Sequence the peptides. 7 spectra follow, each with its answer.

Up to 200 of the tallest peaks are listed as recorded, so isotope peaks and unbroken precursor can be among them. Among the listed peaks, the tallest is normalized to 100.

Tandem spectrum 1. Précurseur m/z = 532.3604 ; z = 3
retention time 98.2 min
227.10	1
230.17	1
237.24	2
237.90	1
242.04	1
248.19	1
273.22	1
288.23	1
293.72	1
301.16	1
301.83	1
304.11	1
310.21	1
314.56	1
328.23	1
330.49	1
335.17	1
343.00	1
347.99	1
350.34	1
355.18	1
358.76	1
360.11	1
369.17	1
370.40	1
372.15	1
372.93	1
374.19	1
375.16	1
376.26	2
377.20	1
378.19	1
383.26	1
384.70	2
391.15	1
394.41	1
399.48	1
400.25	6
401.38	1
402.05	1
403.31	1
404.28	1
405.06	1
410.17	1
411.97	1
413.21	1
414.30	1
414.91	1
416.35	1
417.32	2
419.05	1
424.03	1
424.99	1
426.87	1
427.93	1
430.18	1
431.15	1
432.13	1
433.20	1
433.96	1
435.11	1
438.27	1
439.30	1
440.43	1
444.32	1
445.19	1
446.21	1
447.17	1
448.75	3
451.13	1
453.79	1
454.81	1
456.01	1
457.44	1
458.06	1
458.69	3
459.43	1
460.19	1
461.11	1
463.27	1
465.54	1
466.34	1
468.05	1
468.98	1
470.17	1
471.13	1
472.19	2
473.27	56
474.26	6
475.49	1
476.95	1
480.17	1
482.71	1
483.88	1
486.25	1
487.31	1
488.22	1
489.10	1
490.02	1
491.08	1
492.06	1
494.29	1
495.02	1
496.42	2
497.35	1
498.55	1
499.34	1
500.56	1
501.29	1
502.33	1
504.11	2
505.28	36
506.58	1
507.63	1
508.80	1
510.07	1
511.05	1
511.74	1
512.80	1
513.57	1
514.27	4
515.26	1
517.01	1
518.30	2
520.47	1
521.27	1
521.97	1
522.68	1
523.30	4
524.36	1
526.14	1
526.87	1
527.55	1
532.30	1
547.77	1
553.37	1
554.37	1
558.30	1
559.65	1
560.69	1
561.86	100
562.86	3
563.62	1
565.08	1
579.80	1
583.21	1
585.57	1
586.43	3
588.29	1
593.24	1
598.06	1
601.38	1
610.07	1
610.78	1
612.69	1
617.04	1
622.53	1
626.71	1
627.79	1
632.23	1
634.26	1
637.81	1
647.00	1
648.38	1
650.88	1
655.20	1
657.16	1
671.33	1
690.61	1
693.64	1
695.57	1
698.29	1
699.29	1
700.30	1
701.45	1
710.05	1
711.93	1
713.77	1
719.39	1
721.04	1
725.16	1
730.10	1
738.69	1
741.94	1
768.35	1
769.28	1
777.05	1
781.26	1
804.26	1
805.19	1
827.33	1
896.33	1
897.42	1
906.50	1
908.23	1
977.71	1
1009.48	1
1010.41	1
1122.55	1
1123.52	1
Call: [TMT6plex]-ILQAIQLLPK[TMT6plex]
Confidence in the match: highly likely, 90%
Peaks accounted for: 237.24 y2++, 376.26 y1+, 377.20 y1+ iso1, 448.75 b6++, 473.27 y2+, 474.26 y2+ iso1, 505.28 b7++, 561.86 b8++, 586.43 y3+

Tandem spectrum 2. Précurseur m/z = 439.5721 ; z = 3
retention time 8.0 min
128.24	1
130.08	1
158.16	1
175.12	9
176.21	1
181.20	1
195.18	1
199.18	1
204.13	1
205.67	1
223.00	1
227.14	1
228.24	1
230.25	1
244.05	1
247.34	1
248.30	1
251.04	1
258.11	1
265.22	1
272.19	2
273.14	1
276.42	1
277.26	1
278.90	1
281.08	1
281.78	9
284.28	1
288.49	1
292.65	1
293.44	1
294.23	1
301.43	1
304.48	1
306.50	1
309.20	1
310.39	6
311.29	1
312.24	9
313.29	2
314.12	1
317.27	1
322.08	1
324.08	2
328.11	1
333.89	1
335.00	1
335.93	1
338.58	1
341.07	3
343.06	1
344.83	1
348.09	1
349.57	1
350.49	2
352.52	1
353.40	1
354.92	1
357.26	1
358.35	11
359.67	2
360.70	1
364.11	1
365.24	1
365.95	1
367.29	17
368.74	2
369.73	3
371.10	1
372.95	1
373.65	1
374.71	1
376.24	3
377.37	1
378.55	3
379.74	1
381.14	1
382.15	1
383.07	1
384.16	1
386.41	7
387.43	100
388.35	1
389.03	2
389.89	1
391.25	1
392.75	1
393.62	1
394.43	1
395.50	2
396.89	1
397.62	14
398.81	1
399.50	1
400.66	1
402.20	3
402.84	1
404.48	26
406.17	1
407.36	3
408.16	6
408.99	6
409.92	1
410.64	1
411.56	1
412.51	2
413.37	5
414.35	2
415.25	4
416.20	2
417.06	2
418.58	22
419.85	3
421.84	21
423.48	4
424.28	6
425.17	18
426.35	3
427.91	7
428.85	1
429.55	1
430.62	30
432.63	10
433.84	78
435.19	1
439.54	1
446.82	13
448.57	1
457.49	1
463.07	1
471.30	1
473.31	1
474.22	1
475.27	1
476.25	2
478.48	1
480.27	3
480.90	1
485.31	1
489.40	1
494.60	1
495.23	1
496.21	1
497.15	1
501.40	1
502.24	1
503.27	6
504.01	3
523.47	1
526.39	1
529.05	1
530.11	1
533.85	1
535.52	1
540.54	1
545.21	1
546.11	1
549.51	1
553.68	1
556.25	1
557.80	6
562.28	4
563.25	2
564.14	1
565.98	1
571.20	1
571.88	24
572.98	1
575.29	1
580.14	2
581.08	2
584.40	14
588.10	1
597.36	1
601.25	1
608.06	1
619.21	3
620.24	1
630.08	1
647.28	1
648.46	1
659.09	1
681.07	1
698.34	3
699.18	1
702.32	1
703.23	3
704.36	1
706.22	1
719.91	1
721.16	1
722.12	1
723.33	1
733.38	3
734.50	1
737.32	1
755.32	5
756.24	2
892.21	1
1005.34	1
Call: [TMT6plex]-QPENGHIHR
Confidence in the match: almost certain, 99%
Peaks accounted for: 175.12 y1+, 281.78 y4++, 310.39 y5++, 312.24 y2+, 358.35 b1+, 367.29 y6++, 407.36 y3-H2O+, 425.17 y3+, 426.35 y3+ iso1, 433.84 precursor-H2O+++, 446.82 b6++, 480.27 y8++, 503.27 b7++, 562.28 y4+, 571.88 b8++, 584.40 b3+, 698.34 b4+, 699.18 b4+ iso1, 733.38 y6+, 734.50 y6+ iso1, 755.32 b5+, 756.24 b5+ iso1

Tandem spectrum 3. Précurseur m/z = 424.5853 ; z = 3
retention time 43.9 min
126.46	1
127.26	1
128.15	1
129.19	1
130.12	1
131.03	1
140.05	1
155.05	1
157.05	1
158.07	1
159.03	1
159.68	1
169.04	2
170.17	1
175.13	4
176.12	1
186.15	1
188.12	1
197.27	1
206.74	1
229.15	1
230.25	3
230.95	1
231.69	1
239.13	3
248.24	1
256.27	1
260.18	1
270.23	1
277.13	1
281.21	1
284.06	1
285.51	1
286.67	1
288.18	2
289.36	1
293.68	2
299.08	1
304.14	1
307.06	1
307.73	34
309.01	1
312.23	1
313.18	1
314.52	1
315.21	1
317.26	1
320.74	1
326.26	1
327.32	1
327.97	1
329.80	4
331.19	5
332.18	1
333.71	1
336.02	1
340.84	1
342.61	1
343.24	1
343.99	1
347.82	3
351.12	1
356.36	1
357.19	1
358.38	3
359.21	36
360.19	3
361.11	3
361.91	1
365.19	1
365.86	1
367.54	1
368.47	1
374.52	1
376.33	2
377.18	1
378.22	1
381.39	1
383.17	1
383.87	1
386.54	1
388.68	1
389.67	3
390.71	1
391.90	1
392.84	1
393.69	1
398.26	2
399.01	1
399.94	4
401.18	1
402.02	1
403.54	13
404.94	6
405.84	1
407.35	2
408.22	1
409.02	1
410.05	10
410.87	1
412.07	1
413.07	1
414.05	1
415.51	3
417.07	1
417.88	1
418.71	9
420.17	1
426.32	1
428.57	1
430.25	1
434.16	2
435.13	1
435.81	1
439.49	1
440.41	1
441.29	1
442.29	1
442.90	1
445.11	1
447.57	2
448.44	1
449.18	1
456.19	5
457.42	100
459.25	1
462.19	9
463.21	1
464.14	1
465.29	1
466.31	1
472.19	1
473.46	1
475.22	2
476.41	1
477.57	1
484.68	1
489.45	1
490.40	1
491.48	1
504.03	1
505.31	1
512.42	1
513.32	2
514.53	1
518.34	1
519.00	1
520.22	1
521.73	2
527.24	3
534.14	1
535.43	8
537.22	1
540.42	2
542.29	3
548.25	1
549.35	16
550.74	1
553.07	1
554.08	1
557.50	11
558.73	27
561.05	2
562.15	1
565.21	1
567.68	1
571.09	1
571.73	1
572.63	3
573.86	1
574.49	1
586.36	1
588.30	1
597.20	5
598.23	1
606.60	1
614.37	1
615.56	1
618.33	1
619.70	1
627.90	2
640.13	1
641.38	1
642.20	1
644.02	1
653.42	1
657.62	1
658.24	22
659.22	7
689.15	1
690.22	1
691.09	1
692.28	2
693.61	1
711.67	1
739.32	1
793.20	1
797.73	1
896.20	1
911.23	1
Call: [TMT6plex]-EVRPVTWR
Confidence in the match: almost certain, 99%
Peaks accounted for: 175.13 y1+, 307.73 b3++, 329.80 y5++, 331.19 a1+, 359.21 b1+, 360.19 b1+ iso1, 418.71 precursor-H2O+++, 456.19 b6++, 457.42 y7++, 462.19 y3+, 463.21 y3+ iso1, 549.35 b7++, 658.24 y5+, 659.22 y5+ iso1

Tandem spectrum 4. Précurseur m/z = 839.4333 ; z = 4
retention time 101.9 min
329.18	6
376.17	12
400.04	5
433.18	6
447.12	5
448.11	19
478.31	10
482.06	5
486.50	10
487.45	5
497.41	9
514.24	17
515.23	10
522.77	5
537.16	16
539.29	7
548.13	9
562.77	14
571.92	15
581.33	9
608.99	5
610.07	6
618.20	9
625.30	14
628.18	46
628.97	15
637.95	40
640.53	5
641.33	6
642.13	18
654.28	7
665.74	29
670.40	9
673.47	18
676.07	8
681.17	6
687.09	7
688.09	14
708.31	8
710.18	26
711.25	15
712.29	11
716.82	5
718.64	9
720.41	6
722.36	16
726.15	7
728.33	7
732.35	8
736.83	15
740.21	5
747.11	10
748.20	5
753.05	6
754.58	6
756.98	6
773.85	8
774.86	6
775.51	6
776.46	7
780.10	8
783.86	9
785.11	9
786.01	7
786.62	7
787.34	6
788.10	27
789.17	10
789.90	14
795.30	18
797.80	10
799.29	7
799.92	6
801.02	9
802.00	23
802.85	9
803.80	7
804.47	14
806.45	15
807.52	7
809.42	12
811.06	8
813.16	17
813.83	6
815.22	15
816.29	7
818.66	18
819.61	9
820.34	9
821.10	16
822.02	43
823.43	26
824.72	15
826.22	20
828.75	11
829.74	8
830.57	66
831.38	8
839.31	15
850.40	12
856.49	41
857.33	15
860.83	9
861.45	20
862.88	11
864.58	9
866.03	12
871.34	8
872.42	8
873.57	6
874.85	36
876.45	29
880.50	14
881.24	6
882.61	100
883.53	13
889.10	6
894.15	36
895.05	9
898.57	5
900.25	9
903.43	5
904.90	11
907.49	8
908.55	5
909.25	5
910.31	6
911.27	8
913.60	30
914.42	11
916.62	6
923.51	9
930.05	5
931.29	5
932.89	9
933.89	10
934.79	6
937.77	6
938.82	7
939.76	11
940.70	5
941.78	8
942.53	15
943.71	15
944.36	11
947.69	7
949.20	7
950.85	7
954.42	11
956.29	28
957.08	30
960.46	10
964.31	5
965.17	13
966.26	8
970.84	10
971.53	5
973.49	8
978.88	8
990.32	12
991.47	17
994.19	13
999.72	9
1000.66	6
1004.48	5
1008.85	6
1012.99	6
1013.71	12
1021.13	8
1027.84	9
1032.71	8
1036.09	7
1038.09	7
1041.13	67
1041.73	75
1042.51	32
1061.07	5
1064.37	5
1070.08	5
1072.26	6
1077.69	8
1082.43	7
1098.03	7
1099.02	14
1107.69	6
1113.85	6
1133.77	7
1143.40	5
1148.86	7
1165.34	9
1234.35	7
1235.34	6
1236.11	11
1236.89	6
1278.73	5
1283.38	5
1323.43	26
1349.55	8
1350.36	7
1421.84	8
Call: [TMT6plex]-IC[Carbamidomethyl]GLDPSSTLGIYFEVVNQHNAPVPQGGR
Confidence in the match: almost certain, 99%
Peaks accounted for: 514.24 y5+, 637.95 y12++ or y17+++, 673.47 b4+, 736.83 y14++, 856.49 y24+++, 874.85 y16++, 991.47 b16++, 1041.13 b17++, 1041.73 y19++, 1323.43 b22++

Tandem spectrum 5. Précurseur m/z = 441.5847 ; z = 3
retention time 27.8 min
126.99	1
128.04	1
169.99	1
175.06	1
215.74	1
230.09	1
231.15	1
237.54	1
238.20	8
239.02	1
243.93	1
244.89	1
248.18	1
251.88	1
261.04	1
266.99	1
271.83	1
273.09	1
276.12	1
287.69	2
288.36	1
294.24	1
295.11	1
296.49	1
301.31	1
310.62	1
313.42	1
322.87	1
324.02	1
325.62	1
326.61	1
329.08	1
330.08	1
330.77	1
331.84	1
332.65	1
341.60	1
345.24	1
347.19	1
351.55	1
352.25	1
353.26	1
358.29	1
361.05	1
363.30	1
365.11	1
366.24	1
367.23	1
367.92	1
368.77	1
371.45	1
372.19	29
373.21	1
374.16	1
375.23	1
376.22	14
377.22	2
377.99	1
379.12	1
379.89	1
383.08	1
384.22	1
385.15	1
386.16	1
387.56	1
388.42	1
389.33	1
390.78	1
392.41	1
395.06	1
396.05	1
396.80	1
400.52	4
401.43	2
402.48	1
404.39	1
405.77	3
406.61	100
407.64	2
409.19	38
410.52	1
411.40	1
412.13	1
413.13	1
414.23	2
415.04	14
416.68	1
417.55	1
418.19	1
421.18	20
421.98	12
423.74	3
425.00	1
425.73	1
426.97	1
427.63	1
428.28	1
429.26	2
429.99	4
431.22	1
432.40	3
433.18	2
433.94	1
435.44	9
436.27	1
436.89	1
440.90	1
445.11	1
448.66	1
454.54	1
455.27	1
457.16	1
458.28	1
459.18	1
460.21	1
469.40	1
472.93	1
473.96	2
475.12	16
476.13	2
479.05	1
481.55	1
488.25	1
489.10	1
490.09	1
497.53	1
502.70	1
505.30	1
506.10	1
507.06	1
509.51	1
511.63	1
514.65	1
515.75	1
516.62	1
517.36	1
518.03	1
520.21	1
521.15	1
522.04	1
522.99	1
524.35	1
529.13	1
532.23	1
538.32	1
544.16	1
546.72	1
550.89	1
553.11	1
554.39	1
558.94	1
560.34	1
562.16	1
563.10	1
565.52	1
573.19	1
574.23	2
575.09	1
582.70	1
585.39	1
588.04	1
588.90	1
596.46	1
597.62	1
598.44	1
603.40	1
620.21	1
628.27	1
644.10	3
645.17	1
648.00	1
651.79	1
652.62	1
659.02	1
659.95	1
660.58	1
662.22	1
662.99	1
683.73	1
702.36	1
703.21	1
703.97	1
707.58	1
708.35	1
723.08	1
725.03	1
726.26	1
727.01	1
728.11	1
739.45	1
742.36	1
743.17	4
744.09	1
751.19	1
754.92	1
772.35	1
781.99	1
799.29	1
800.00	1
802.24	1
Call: [TMT6plex]-TQDELMK[TMT6plex]
Confidence in the match: highly likely, 90%
Peaks accounted for: 287.69 b3++, 376.22 y1+, 377.22 y1+ iso1, 409.19 b5++, 423.74 y5-H2O++

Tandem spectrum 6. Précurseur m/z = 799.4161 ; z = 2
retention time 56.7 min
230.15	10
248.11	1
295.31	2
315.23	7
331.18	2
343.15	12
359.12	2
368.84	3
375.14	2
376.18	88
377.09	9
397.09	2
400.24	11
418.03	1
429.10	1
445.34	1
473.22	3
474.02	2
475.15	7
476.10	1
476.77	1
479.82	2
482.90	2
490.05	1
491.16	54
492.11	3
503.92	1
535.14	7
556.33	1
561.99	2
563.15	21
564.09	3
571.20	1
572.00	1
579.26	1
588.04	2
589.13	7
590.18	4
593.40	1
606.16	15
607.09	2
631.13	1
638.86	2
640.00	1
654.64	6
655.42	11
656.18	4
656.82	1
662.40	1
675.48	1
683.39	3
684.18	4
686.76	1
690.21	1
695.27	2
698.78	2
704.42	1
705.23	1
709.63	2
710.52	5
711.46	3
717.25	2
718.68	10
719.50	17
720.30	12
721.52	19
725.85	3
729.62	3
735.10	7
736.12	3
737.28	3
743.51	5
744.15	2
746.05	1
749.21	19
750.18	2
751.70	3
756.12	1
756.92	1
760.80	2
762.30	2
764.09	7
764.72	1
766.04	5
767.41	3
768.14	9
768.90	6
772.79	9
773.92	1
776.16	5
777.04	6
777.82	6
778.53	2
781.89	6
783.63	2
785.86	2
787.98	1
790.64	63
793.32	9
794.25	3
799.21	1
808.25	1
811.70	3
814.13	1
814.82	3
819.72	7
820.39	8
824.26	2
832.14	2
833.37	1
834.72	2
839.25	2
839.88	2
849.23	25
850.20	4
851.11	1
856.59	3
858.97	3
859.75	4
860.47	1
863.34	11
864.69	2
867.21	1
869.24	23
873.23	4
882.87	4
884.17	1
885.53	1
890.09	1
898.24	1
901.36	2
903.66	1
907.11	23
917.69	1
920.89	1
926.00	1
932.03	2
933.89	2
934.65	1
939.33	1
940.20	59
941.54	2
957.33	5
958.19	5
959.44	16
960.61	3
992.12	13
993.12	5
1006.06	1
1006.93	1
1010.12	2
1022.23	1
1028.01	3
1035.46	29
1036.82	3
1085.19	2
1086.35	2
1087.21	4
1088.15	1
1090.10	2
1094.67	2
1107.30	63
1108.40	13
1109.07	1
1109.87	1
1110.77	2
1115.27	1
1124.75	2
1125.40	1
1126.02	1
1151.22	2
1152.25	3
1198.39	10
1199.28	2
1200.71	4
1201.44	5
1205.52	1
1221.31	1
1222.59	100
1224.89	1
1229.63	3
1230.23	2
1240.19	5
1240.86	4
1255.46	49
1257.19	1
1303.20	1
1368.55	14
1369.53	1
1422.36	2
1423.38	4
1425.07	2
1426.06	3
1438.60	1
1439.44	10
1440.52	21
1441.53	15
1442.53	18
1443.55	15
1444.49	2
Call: [TMT6plex]-IGYWNEDDK[TMT6plex]
Confidence in the match: almost certain, 99%
Peaks accounted for: 343.15 b1+, 376.18 y1+, 377.09 y1+ iso1, 400.24 b2+, 473.22 y2-H2O+, 491.16 y2+, 492.11 y2+ iso1, 535.14 a3+, 563.15 b3+, 564.09 b3+ iso1, 589.13 y3-NH3+, 606.16 y3+, 607.09 y3+ iso1, 749.21 b4+, 750.18 b4+ iso1, 790.64 precursor-H2O++, 849.23 y5+, 850.20 y5+ iso1, 863.34 b5+, 1035.46 y6+, 1107.30 b7+, 1108.40 b7+ iso1, 1198.39 y7+, 1199.28 y7+ iso1, 1222.59 b8+, 1255.46 y8+

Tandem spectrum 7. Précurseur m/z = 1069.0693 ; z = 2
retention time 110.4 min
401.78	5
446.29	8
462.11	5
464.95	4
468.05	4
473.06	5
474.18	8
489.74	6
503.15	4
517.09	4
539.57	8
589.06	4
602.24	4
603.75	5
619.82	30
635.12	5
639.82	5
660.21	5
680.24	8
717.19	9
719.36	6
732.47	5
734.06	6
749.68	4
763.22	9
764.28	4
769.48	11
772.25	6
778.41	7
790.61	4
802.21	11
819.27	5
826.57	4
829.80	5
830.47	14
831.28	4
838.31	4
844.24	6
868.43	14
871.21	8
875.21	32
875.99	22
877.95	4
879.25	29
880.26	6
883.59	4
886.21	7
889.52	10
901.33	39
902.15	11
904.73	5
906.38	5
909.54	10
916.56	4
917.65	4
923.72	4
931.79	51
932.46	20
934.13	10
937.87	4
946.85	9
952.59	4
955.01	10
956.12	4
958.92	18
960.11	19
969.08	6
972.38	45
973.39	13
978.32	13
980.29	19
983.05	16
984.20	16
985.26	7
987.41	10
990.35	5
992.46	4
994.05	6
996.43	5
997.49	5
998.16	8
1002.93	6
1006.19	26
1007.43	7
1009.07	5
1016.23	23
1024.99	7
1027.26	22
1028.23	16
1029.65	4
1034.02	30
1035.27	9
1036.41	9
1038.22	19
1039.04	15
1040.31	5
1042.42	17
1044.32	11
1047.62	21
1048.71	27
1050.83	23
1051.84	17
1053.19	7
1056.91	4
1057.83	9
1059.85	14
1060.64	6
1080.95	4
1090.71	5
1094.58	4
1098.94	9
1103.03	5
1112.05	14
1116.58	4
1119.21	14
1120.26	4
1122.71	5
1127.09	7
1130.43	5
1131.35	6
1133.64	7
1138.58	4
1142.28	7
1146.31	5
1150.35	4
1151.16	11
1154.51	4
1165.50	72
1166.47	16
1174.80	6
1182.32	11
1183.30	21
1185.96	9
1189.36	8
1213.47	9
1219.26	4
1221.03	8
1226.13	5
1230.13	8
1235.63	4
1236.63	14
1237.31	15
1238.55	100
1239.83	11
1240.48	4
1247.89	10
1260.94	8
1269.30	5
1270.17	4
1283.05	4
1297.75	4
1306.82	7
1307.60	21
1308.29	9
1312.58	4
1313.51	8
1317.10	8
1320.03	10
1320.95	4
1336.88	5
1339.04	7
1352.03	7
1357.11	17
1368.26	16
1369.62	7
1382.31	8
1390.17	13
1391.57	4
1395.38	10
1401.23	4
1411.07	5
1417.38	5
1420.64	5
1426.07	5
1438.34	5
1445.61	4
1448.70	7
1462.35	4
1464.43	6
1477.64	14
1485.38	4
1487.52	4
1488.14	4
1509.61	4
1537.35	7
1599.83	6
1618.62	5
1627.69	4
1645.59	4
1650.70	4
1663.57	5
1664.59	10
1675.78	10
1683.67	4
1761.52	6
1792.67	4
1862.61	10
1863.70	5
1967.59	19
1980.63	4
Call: [TMT6plex]-DEWGLAAPISPGPLTPMR
Confidence in the match: highly likely, 90%
Peaks accounted for: 446.29 a2+, 474.18 b2+, 660.21 b3+, 717.19 b4+, 802.21 a5+, 830.47 b5+, 831.28 b5+ iso1, 868.43 y8+, 901.33 b6+, 902.15 b6+ iso1, 972.38 b7+, 973.39 b7+ iso1, 1059.85 precursor-H2O++, 1165.50 y11+, 1166.47 y11+ iso1, 1236.63 y12+, 1307.60 y13+, 1420.64 y14+, 1477.64 y15+

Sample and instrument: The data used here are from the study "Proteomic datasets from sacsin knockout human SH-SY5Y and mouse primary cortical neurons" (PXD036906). The sample originates from Mus musculus. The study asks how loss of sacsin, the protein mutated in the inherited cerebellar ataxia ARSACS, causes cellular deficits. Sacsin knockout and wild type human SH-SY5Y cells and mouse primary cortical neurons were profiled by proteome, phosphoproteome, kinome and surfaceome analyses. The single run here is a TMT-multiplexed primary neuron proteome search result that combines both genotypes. Digested with trypsin. Peptides were fragmented with CID. Fragment tolerance: 0.5 m/z.